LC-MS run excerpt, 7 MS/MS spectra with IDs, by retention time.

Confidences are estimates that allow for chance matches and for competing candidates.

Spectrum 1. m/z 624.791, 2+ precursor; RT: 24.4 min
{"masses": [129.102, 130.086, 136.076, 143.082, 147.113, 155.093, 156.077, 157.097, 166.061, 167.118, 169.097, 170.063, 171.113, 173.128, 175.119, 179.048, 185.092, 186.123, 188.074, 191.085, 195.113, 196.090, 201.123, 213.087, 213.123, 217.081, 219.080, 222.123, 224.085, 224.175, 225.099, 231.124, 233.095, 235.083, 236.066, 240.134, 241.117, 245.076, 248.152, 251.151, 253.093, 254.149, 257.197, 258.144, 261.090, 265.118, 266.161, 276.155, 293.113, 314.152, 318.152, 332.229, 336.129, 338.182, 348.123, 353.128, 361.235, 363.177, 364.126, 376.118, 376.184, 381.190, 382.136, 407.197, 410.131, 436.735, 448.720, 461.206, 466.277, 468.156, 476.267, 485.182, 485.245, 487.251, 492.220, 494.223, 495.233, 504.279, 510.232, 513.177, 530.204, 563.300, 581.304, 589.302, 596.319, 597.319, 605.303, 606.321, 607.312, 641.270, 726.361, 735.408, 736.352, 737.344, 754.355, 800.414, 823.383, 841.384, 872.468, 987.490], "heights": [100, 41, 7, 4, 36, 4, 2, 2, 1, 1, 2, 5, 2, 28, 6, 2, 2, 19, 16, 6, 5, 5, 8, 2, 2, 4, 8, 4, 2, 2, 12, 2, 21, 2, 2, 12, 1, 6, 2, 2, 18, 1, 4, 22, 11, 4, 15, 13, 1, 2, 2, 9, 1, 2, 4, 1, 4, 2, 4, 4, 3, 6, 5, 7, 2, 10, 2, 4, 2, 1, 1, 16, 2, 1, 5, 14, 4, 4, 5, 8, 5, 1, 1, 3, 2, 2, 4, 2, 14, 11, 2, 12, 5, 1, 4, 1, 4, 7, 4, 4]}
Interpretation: MEDHKISMEK selected as M+1
Certainty: near certain
Bonds covered: 8 of 9
From protein: Glycine--tRNA ligase (glyQS, Q73RR5)
Labelled peaks: 129.102 -> y1-H2O, 130.086 -> y1-NH3, 147.113 -> y1, 233.095 -> a2, 258.144 -> y2-H2O, 261.090 -> b2, 276.155 -> y2, 348.123 -> a3, 364.126 -> internal EDH-H2O, 376.118 -> b3, 381.190 -> internal DHK, 382.136 -> internal EDH, 407.197 -> y3, 436.735 -> y7++, 461.206 -> internal ISME, 466.277 -> internal HKIS, 485.182 -> a4, 485.245 -> y8-H2O++, 494.223 -> y4, 510.232 -> internal EDHK, 513.177 -> b4, 589.302 -> y5-H2O, 607.312 -> y5, 641.270 -> b5, 726.361 -> a6, 735.408 -> y6, 736.352 -> b6-H2O, 754.355 -> b6, 823.383 -> b7-H2O, 841.384 -> b7, 872.468 -> y7, 987.490 -> y8

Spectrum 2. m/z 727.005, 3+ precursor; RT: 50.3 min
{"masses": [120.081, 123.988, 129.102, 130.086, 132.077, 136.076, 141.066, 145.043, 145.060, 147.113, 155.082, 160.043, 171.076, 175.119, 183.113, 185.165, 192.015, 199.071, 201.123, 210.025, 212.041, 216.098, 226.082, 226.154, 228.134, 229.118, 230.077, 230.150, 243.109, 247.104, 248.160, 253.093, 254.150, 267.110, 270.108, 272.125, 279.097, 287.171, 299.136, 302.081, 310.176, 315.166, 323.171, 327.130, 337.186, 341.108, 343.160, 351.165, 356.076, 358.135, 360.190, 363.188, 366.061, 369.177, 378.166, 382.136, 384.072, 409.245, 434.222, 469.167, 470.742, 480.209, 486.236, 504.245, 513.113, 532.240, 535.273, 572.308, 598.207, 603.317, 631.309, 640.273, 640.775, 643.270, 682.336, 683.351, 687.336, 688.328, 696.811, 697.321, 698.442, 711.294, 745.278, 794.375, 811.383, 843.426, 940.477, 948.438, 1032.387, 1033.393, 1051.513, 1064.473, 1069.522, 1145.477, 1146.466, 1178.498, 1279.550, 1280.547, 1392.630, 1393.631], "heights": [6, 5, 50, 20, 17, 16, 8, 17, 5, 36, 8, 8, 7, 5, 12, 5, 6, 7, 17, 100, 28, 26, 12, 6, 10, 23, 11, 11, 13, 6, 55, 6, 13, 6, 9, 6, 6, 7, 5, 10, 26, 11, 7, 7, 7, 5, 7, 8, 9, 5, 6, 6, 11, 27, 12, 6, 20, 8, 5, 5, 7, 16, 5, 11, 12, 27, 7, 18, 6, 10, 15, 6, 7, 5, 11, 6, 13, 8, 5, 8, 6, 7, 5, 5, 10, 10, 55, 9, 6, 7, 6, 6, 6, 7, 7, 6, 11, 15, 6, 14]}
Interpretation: IDNQSGAVLTDDHEFTADTK selected as M+2
Certainty: near certain
Bonds covered: 14 of 19
From protein: Leucine Rich Repeat domain protein (TDE_1660, Q73M50)
Labelled peaks: 120.081 -> Imm-F, 129.102 -> y1-H2O, 130.086 -> y1-NH3, 147.113 -> y1, 201.123 -> a2, 216.098 -> internal SGA, 228.134 -> internal GAV, 229.118 -> b2, 230.150 -> y2-H2O, 248.160 -> y2, 315.166 -> a3, 343.160 -> b3, 358.135 -> internal DNQ, 363.188 -> y3, 378.166 -> internal EFT, 382.136 -> internal DHE, 434.222 -> y4, 469.167 -> internal TDDH, 532.240 -> y9++, 535.273 -> y5, 640.273 -> y11++, 640.775 -> y11++ 13C, 682.336 -> y6, 696.811 -> y12++, 811.383 -> y7, 948.438 -> y8, 1178.498 -> y10, 1279.550 -> y11, 1280.547 -> y11 13C, 1392.630 -> y12, 1393.631 -> y12 13C

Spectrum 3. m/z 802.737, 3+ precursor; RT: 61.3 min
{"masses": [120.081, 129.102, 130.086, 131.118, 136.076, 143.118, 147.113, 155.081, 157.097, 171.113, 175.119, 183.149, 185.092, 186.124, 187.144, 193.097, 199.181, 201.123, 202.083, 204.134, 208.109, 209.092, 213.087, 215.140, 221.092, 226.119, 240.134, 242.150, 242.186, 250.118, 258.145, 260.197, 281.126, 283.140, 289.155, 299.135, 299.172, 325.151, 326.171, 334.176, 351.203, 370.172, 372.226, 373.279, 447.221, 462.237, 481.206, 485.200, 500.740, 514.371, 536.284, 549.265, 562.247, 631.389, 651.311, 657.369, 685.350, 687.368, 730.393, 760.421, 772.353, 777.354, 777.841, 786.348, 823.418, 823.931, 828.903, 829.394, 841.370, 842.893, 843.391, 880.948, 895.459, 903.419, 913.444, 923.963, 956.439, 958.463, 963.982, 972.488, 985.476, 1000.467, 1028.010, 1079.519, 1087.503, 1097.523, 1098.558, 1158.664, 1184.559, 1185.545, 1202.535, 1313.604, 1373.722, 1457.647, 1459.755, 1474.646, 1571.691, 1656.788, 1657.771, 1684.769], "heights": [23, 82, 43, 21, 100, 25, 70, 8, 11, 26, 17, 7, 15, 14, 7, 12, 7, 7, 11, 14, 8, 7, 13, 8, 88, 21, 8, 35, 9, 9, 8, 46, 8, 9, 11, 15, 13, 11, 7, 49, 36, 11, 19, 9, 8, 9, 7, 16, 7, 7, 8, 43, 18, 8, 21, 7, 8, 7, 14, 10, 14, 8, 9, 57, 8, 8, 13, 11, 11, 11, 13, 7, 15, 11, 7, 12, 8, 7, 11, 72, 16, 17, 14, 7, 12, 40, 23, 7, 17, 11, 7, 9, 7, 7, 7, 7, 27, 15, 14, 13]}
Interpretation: YGLQPSNADESVRIDESGNIIK selected as M+1
Certainty: near certain
Bonds covered: 10 of 21
From protein: Sodium/glutamate symporter (TDE_0361, Q73QT2)
Labelled peaks: 129.102 -> y1-H2O, 130.086 -> y1-NH3, 136.076 -> Imm-Y, 147.113 -> y1, 187.144 -> y3++, 193.097 -> a2, 221.092 -> b2, 242.186 -> y2-H2O, 260.197 -> y2, 281.126 -> internal PSN-H2O, 299.135 -> internal PSN, 299.172 -> internal GLQ, 334.176 -> b3, 370.172 -> internal PSNA, 373.279 -> y3, 462.237 -> b4, 485.200 -> internal PSNAD, 730.393 -> y13++, 760.421 -> y7, 823.418 -> y15++, 923.963 -> y17++, 963.982 -> y18-NH3++, 972.488 -> y18++, 1028.010 -> y19-NH3++

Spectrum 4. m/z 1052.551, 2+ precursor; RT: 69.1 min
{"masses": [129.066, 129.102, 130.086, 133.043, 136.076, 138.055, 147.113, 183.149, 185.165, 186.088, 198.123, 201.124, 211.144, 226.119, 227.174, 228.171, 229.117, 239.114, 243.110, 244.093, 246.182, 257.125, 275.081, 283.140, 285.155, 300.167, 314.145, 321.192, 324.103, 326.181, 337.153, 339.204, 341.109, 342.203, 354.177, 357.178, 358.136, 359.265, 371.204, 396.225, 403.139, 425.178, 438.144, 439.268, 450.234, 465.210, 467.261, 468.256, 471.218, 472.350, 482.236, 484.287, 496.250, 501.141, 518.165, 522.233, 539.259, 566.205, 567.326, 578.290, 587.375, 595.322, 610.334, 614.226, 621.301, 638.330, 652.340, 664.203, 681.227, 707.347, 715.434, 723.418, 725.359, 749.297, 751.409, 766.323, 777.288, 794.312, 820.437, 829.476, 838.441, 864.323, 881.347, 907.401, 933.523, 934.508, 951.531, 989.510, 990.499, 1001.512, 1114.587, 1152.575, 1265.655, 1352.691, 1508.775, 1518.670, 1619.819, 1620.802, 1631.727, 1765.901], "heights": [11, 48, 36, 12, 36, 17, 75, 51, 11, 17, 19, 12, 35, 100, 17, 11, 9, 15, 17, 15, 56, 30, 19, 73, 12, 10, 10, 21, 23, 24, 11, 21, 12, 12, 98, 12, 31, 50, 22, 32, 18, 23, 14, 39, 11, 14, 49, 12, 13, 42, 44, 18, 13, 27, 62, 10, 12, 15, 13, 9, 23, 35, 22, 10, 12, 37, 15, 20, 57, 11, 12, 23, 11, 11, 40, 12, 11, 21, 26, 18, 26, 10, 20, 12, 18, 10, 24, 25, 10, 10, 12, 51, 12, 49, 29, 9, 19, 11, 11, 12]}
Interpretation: LPQGAQGVSIYC(cam)NQDILVK selected as M+1
Certainty: near certain
Bonds covered: 17 of 18
From protein: Major capsid protein (TDE_1149, Q73NK3)
Labelled peaks: 129.066 -> internal GA, 129.102 -> y1-H2O, 130.086 -> y1-NH3, 133.043 -> Imm-C(cam), 136.076 -> Imm-Y, 147.113 -> y1, 183.149 -> a2, 186.088 -> internal QG, 198.123 -> internal PQ-CO, 201.124 -> internal SI, 211.144 -> b2, 226.119 -> internal PQ, 227.174 -> internal IL, 228.171 -> y2-H2O, 229.117 -> internal DI, 243.110 -> internal NQ, 244.093 -> internal QD, 246.182 -> y2, 257.125 -> internal QGA, 275.081 -> internal C(cam)N, 283.140 -> internal PQG, 285.155 -> internal QGV, 314.145 -> internal GAQG, 321.192 -> b3-H2O, 324.103 -> internal YC(cam), 339.204 -> b3, 342.203 -> internal DIL, 354.177 -> internal PQGA, 357.178 -> internal QDI, 358.136 -> internal NQD, 359.265 -> y3, 396.225 -> b4, 403.139 -> internal C(cam)NQ, 438.144 -> internal YC(cam)N, 439.268 -> a5, 450.234 -> b5-NH3, 467.261 -> b5, 471.218 -> internal NQDI, 472.350 -> y4, 482.236 -> internal PQGAQ, 518.165 -> internal C(cam)NQD, 539.259 -> internal PQGAQG, 566.205 -> internal YC(cam)NQ, 567.326 -> a6, 578.290 -> b6-NH3, 587.375 -> y5, 595.322 -> b6, 652.340 -> b7, 715.434 -> y6, 723.418 -> a8, 751.409 -> b8, 820.437 -> b9-H2O, 829.476 -> y7, 838.441 -> b9, 933.523 -> b10-H2O, 934.508 -> b10-NH3, 951.531 -> b10, 989.510 -> y8, 1114.587 -> b11, 1152.575 -> y9, 1265.655 -> y10, 1352.691 -> y11, 1508.775 -> y13, 1619.819 -> y14-NH3

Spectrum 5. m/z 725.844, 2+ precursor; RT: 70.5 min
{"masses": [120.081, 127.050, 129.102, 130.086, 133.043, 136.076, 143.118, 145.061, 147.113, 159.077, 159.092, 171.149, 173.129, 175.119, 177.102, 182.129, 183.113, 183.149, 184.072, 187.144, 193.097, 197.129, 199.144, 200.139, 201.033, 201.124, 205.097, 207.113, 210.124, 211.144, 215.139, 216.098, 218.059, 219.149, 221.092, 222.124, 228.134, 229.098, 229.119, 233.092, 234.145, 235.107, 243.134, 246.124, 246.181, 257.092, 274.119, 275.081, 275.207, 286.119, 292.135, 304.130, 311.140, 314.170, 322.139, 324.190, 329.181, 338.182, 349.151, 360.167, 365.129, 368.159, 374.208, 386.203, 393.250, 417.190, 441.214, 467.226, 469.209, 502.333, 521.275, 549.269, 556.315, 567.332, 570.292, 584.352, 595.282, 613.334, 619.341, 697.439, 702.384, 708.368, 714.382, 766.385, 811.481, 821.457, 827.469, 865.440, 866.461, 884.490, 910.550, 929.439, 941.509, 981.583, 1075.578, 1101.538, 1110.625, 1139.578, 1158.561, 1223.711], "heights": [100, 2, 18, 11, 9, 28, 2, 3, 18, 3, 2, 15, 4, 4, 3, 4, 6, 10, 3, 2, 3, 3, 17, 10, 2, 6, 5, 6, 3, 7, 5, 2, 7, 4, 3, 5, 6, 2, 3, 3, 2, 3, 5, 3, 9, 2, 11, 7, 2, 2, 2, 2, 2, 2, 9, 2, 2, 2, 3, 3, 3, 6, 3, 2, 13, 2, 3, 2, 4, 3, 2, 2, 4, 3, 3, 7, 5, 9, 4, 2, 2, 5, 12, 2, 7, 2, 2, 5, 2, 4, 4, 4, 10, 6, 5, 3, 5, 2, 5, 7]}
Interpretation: GSFGC(cam)GGITGYFVK selected as M+1
Certainty: near certain
Bonds covered: 12 of 13
From protein: Citrate lyase alpha chain (citF, Q73M78)
Labelled peaks: 120.081 -> Imm-F, 127.050 -> b2-H2O, 129.102 -> y1-H2O, 130.086 -> y1-NH3, 133.043 -> Imm-C(cam), 136.076 -> Imm-Y, 145.061 -> b2, 147.113 -> y1, 159.077 -> internal TG, 177.102 -> internal FG-CO, 187.144 -> internal IT-CO, 193.097 -> internal GY-CO, 197.129 -> internal IT-H2O, 205.097 -> internal FG, 207.113 -> internal SF-CO, 215.139 -> internal IT, 218.059 -> internal GC(cam), 221.092 -> internal GY, 228.134 -> internal GGI, 235.107 -> internal SF, 246.181 -> y2, 274.119 -> b3-H2O, 275.081 -> internal GC(cam)G, 304.130 -> internal TGY-H2O, 311.140 -> internal YF, 322.139 -> internal TGY, 329.181 -> internal GGIT, 349.151 -> b4, 365.129 -> internal FGC(cam), 368.159 -> internal GYF, 393.250 -> y3, 467.226 -> internal GYFV, 469.209 -> internal TGYF, 556.315 -> y4, 613.334 -> y5, 714.382 -> y6, 827.469 -> y7, 884.490 -> y8, 941.509 -> y9, 1101.538 -> y10, 1158.561 -> y11

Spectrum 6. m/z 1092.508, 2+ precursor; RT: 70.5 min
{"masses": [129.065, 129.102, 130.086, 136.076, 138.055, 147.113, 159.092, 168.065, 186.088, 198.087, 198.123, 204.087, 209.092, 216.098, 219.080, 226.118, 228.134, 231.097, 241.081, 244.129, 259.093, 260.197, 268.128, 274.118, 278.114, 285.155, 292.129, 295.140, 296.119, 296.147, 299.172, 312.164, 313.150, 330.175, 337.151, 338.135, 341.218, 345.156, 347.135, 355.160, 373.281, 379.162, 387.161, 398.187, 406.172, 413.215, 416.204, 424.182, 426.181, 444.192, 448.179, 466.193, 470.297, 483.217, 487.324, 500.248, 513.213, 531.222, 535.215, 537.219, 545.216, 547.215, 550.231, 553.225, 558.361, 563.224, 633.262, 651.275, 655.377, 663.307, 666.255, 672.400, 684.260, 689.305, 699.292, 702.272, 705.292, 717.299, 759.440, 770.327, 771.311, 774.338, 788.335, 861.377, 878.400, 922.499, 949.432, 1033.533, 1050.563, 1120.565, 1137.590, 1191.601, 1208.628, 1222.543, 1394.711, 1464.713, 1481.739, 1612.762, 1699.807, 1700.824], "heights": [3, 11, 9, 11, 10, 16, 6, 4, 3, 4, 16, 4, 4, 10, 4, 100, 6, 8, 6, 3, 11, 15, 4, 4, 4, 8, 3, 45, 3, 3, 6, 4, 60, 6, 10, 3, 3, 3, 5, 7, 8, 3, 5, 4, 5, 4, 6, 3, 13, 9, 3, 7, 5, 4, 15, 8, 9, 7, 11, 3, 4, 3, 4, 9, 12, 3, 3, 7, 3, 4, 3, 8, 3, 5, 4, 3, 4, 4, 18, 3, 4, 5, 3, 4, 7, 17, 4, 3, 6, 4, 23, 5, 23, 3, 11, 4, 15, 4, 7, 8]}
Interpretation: EEPQSMSWASQYSNANLIK selected as M+1
Certainty: near certain
Bonds covered: 15 of 18
From protein: Ribonucleoside-diphosphate reductase subunit beta (nrdB, Q73QV8)
Labelled peaks: 129.102 -> y1-H2O, 130.086 -> y1-NH3, 136.076 -> Imm-Y, 147.113 -> y1, 159.092 -> Imm-W, 231.097 -> a2, 241.081 -> b2-H2O, 259.093 -> b2, 260.197 -> y2, 295.140 -> internal PQS-H2O, 299.172 -> internal ANL, 313.150 -> internal PQS, 337.151 -> internal EPQ-H2O, 338.135 -> b3-H2O, 341.218 -> internal NLI, 345.156 -> internal SWA, 347.135 -> internal QSM, 355.160 -> internal EPQ, 373.281 -> y3, 379.162 -> internal SQY, 387.161 -> internal SNAN, 413.215 -> internal NANL, 444.192 -> internal PQSM, 466.193 -> b4-H2O, 470.297 -> y4-NH3, 487.324 -> y4, 531.222 -> internal PQSMS, 553.225 -> b5-H2O, 558.361 -> y5, 655.377 -> y6-NH3, 672.400 -> y6, 684.260 -> b6-H2O, 702.272 -> b6, 717.299 -> internal PQSMSW, 759.440 -> y7, 922.499 -> y8, 1033.533 -> y9-NH3, 1050.563 -> y9, 1120.565 -> y10-NH3, 1137.590 -> y10, 1191.601 -> y11-NH3, 1208.628 -> y11, 1394.711 -> y12, 1464.713 -> y13-NH3, 1481.739 -> y13, 1699.807 -> y15, 1700.824 -> y15 13C

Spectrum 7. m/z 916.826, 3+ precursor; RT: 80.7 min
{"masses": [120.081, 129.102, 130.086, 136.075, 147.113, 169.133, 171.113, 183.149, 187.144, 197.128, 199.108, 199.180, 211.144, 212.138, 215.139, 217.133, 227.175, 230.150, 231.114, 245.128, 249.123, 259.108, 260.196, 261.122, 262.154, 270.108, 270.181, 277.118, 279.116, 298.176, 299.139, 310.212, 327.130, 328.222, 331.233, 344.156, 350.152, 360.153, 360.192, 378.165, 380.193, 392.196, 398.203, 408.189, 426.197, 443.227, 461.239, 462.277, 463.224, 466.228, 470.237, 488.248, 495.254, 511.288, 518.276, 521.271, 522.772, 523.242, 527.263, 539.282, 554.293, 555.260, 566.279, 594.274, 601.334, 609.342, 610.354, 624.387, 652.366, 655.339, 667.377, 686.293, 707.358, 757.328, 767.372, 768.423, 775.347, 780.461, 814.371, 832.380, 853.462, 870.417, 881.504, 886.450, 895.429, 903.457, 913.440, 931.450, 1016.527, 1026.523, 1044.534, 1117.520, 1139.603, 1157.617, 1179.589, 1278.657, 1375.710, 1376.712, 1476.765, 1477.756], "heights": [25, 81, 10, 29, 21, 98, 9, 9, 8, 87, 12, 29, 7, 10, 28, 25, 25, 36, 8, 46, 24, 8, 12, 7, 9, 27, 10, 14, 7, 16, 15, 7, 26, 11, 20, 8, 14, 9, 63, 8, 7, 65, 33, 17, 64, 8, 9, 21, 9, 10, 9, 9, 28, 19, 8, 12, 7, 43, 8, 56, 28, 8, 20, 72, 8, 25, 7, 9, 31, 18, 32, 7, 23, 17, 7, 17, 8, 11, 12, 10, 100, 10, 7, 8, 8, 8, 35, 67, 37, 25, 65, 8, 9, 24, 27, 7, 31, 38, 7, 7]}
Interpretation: EFTKPGDGVIIITPVYYPFFMAIK selected as M+2
Certainty: near certain
Bonds covered: 17 of 23
From protein: cysteine-S-conjugate beta-lyase (TDE_1669, Q73M41)
Labelled peaks: 120.081 -> Imm-F, 129.102 -> y1-H2O, 130.086 -> y1-NH3, 136.075 -> Imm-Y, 147.113 -> y1, 249.123 -> a2, 259.108 -> b2-H2O, 260.196 -> y2, 270.108 -> internal PGD, 270.181 -> internal GVI, 277.118 -> b2, 298.176 -> internal TPV, 310.212 -> internal IIT-H2O, 327.130 -> internal PGDG, 328.222 -> internal IIT, 331.233 -> y3, 350.152 -> internal FMA, 360.153 -> b3-H2O, 360.192 -> internal PVY, 378.165 -> b3, 392.196 -> internal PFF, 398.203 -> internal KPGD, 408.189 -> internal YPF, 426.197 -> internal PGDGV, 461.239 -> internal TPVY, 462.277 -> y4, 466.228 -> b9++, 488.248 -> b4-H2O, 522.772 -> b10++, 539.282 -> internal PGDGVI, 555.260 -> internal YPFF, 594.274 -> internal PFFMA, 609.342 -> y5, 707.358 -> internal PFFMAI, 767.372 -> internal PVYYPF, 814.371 -> b8-H2O, 832.380 -> b8, 853.462 -> y7, 903.457 -> a9, 913.440 -> b9-H2O, 931.450 -> b9, 1016.527 -> y8, 1026.523 -> b10-H2O, 1044.534 -> b10, 1139.603 -> b11-H2O, 1157.617 -> b11, 1179.589 -> y9, 1278.657 -> y10, 1375.710 -> y11, 1376.712 -> y11 13C, 1476.765 -> y12

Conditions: Derived from Treponema denticola ATCC 35405. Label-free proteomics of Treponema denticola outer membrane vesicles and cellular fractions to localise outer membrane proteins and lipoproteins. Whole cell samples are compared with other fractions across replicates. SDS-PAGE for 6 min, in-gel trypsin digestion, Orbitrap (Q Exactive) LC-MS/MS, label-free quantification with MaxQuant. Protein cleavage by trypsin. For these measurements the instrument was Q Exactive.